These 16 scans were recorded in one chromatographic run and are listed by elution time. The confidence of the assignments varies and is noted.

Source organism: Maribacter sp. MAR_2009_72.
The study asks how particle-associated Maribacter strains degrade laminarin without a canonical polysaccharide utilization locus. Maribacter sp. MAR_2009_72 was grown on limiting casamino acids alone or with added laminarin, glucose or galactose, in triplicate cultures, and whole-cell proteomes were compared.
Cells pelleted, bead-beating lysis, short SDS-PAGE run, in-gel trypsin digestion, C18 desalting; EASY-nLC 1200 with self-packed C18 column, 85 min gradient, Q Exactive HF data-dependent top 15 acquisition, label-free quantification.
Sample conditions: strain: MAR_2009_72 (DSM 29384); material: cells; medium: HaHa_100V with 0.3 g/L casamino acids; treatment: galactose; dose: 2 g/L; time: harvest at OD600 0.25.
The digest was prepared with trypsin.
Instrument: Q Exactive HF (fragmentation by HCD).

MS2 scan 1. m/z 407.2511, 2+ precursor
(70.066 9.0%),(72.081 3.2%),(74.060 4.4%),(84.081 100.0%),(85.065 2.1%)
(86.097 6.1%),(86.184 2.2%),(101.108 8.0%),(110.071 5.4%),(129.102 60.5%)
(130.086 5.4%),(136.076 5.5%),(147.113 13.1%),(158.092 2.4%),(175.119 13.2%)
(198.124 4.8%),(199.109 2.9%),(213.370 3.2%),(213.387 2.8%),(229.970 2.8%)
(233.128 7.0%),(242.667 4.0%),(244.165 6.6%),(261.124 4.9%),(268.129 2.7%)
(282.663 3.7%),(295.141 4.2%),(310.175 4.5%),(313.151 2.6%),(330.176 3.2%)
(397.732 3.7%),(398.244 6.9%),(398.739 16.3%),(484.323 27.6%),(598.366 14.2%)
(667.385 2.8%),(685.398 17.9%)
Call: KSNPIVR (fair, 80%)
Assignments:
70.066 imm P
72.081 imm V
84.081 imm K-NH3
86.097 imm L/I
101.108 a1
158.092 y1-NH3
175.119 y1
198.124 b2-H2O
199.109 b2-NH3
242.667 y4(2+)
313.151 b3-NH3
330.176 b3
398.244 p-H2O(2+)
398.739 p-NH3(2+)
484.323 y4
598.366 y5
667.385 y6-H2O
685.398 y6

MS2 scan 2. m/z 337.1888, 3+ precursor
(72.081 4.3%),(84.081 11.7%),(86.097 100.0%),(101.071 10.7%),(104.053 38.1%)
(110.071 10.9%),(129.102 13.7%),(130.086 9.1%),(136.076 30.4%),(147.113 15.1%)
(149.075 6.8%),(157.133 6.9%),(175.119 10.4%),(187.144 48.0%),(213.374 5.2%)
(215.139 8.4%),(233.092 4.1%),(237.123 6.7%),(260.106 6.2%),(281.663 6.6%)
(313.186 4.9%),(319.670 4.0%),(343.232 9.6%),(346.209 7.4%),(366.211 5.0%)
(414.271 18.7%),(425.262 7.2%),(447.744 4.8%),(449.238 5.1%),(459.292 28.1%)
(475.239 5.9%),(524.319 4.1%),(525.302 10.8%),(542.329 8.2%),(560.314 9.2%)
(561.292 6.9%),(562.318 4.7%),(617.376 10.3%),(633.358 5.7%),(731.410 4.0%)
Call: SITFLAETK (tentative, 45%)
Assignments:
84.081 imm K-NH3
86.097 imm L/I
129.102 y1-H2O
130.086 y1-NH3
147.113 y1
449.238 b4
562.318 b5
633.358 b6

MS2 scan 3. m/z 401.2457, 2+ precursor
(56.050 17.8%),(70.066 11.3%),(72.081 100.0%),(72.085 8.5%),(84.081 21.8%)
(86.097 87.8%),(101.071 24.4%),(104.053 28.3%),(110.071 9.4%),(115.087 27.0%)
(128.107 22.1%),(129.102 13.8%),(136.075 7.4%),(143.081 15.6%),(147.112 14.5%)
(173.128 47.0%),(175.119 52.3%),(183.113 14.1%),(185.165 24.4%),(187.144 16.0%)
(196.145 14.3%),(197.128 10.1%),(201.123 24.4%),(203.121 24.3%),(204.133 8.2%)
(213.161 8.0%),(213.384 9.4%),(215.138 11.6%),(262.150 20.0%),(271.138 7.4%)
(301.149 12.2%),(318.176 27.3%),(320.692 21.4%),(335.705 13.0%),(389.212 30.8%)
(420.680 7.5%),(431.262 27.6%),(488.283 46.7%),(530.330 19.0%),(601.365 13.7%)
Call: VTIVANGK (good, 95%)
Assignments:
72.081 imm V
84.081 imm K-NH3
86.097 imm L/I
129.102 y1-H2O
147.112 y1
173.128 a2
183.113 b2-H2O
185.165 int. IV-CO
187.144 int. TI-CO
197.128 int. TI-H2O
201.123 b2
204.133 y2
213.161 int. IV
215.138 int. TI
301.149 y3-NH3
318.176 y3
389.212 y4
488.283 y5
601.365 y6

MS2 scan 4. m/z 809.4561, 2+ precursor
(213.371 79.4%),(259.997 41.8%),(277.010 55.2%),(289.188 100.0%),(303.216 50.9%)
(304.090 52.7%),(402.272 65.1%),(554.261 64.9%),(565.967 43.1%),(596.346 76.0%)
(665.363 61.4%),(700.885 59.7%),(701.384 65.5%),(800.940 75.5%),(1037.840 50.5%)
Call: LTSHDKQLVGHIAAK (good, 90%)
Assignments:
289.188 y3
402.272 y4
554.261 b5
596.346 y6
665.363 b12(2+)
700.885 b13(2+)
701.384 b13(2+) M+1
800.940 p-NH3(2+)

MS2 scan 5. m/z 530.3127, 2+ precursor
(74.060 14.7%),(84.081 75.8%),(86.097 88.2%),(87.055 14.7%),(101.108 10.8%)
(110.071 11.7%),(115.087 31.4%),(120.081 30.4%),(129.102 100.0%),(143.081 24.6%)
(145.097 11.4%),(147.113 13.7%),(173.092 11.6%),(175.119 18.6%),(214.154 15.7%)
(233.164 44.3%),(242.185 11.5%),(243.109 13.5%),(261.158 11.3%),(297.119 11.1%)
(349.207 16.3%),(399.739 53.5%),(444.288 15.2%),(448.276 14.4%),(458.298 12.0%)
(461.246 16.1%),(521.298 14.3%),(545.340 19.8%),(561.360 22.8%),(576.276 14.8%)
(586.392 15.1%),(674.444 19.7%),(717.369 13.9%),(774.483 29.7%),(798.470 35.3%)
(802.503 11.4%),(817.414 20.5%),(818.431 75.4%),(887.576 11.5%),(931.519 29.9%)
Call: KLTGDGSLLR (fair, 80%)
Assignments:
74.060 imm T
84.081 imm K-NH3
86.097 imm L/I
101.108 a1
175.119 y1
242.185 b2
545.340 y5
818.431 y8
931.519 y9
Likely co-fragmented peptide: AANGAIIVTTK [z=2] - b2 143.081, y1 147.113, y3 349.207, y4 448.276, y5 561.360, y6 674.444, y8 802.503

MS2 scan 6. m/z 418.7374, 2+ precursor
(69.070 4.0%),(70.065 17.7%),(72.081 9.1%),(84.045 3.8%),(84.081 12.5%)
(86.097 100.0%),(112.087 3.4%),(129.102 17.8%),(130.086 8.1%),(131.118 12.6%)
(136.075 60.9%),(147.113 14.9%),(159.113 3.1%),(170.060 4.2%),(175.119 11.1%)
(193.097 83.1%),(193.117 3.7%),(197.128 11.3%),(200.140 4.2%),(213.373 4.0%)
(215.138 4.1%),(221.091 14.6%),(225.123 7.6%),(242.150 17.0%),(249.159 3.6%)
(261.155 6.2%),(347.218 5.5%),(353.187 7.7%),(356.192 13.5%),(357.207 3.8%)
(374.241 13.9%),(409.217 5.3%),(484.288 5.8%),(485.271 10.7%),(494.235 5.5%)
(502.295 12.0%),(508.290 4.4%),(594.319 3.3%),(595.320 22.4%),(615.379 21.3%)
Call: GYLQNIK isolated at M+1 (fair, 80%)
Assignments:
84.045 imm Q-NH3
84.081 imm K-NH3
86.097 imm L/I
129.102 y1-H2O
130.086 y1-NH3
136.075 imm Y
147.113 y1
193.097 a2
221.091 b2
242.150 int. LQ
356.192 int. LQN
357.207 y3-NH3
374.241 y3
484.288 y4-H2O
485.271 y4-NH3
502.295 y4
615.379 y5

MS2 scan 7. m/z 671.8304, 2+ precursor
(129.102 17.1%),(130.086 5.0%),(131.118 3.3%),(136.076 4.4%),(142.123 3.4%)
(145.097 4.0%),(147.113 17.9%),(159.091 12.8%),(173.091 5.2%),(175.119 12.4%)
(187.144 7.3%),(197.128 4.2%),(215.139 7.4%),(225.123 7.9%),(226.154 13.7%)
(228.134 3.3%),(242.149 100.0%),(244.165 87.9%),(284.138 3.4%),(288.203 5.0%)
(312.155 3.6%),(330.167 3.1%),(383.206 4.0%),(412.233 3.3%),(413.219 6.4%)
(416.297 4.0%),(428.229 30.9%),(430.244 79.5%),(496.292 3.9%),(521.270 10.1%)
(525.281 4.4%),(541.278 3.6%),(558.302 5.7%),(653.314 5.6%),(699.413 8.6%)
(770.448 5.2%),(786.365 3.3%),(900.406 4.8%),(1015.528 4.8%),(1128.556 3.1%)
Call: LTDLDNYTM[+15.9949]LK (fair, 75%)
Assignments:
129.102 y1-H2O
130.086 y1-NH3
136.076 imm Y
147.113 y1
187.144 a2
197.128 b2-H2O
215.139 b2
312.155 b3-H2O
330.167 b3
900.406 y7

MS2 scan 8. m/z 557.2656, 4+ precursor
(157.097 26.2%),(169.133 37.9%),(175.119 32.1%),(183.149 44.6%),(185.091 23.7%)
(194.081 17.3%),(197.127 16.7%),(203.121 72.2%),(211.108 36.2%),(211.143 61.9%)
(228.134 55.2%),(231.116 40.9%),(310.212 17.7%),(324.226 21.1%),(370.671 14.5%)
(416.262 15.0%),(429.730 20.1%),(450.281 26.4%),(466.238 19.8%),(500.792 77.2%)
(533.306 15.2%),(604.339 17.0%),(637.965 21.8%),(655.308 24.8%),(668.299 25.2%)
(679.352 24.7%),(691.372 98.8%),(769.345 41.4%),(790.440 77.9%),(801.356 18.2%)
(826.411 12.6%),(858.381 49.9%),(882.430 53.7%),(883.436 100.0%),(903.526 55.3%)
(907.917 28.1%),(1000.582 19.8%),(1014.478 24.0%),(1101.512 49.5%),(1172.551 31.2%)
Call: none found
Seems to contain ions of: IPLVSATGSIR [z=2] - y1 175.119, b2 211.143, b3 324.226, y5 533.306, y6 604.339, y7 691.372, y8 790.440, y9 903.526, y10 1000.582

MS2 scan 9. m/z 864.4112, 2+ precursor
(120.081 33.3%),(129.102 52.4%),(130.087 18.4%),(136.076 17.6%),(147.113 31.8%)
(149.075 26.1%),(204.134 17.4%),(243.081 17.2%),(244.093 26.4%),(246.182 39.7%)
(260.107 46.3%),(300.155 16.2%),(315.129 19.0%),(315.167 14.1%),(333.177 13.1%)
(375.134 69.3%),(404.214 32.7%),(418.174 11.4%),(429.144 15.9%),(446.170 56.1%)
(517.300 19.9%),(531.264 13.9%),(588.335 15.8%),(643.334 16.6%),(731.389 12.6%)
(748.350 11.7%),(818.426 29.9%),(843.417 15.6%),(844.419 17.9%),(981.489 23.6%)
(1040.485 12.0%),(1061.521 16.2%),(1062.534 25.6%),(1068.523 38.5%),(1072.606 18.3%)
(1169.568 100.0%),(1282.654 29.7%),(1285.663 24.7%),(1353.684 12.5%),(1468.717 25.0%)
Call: unknown

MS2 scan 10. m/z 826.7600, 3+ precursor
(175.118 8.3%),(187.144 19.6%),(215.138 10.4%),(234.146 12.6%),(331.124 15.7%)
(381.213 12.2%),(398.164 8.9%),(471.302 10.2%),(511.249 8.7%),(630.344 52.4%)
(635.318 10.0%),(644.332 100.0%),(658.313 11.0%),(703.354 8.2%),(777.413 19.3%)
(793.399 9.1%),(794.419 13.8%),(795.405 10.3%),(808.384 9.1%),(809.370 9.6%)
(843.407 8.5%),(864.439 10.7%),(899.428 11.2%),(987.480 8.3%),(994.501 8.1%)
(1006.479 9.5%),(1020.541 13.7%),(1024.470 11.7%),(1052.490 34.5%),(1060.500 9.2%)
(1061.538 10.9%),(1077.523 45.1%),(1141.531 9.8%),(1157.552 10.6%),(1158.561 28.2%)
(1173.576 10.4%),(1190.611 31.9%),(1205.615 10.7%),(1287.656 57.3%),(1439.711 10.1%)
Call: not identified

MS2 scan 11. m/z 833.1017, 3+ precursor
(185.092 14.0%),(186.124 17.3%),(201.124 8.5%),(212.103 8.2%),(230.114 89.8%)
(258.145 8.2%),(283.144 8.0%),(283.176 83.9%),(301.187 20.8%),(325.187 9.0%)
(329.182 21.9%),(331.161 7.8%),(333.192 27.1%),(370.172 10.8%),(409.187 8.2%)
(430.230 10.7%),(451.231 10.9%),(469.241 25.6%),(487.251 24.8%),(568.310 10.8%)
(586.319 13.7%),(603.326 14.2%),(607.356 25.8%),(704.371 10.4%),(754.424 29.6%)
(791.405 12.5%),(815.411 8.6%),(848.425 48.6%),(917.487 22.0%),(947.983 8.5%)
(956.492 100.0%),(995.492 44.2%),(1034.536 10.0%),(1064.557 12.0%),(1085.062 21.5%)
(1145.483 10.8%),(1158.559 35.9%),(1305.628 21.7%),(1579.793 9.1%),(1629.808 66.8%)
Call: not identified

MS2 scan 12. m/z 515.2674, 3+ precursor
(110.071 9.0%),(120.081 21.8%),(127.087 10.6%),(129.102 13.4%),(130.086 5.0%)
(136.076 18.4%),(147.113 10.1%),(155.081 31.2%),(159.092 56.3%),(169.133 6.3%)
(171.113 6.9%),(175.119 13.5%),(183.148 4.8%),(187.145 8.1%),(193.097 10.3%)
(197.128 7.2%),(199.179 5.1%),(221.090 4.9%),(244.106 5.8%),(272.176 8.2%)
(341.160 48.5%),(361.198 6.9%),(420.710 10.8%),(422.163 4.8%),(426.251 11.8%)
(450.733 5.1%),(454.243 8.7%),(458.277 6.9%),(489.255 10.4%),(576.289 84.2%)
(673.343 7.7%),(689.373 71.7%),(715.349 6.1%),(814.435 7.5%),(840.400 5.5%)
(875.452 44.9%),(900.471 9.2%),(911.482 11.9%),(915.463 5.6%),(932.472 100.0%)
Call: no peptide assigned

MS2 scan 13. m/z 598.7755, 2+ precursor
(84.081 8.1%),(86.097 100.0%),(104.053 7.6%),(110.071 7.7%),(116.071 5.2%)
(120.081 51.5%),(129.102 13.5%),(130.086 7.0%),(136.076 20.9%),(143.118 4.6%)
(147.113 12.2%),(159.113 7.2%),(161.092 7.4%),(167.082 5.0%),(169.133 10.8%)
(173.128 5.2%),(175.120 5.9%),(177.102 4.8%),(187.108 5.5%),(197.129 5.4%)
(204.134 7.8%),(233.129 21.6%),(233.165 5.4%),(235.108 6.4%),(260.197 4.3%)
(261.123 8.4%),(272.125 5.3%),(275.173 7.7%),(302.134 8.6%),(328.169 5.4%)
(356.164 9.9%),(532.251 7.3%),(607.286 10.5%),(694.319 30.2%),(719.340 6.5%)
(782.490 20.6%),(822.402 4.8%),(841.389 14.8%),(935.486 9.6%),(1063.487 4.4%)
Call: not identified

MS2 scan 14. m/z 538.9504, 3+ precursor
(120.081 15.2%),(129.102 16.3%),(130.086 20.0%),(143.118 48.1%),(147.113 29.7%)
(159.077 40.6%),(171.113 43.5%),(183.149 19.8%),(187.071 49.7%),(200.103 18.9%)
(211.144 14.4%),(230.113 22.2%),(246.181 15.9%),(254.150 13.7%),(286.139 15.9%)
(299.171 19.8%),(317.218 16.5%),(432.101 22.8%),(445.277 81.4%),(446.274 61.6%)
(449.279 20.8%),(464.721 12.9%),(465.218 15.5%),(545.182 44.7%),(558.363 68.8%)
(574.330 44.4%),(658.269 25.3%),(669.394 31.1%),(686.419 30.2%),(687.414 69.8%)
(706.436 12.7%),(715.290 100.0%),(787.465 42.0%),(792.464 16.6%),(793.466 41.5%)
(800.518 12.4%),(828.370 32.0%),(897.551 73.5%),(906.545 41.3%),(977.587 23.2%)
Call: VTMDHMLTLEPVTK (tentative, 40%)
Assignments:
129.102 y1-H2O
130.086 y1-NH3
147.113 y1
465.218 b8(2+)
669.394 y6-NH3
686.419 y6
715.290 b6
787.465 y7
828.370 b7
Likely co-fragmented peptide: DAVSATATPILQGITR [z=3] - b2 187.071, b3 286.139, y4 446.274, y5 574.330, y6 687.414, y8 897.551

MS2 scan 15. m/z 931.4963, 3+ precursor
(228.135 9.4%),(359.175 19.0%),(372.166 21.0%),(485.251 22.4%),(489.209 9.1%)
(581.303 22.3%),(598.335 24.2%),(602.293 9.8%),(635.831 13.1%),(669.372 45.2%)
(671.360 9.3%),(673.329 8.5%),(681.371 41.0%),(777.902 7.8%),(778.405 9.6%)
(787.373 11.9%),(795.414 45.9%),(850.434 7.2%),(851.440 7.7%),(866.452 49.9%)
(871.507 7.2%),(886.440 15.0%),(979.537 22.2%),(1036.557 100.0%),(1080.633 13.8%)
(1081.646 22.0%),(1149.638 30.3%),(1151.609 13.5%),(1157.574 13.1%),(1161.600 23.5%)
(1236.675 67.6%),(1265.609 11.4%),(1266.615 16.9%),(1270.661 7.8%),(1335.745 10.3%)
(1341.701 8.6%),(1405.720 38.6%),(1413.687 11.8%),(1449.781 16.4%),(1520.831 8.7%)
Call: no confident match
Seems to contain ions of: SFHLLAPGYGNLANVSLGLANPYFVR [z=3] - b3 372.166, b4 485.251, b5 598.335, b6 669.372, y5 681.371, y6 795.414, y7 866.452, y8 979.537, y9 1036.557, y10 1149.638, b11 1157.574, y11 1236.675, b12 1270.661, y12 1335.745, b13 1341.701, y13 1449.781, y14 1520.831

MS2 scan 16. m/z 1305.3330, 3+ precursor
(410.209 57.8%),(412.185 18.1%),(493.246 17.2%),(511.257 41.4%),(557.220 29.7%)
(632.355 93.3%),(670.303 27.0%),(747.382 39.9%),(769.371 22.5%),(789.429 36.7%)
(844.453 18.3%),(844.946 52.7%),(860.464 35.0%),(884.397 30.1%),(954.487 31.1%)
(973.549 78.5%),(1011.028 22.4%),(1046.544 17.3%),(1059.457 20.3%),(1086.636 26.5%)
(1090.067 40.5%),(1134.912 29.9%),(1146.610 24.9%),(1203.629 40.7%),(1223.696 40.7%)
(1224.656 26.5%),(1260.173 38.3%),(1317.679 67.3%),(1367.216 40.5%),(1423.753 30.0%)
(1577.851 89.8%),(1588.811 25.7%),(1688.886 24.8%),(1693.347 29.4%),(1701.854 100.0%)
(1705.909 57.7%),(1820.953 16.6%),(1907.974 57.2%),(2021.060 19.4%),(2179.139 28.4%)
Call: not identified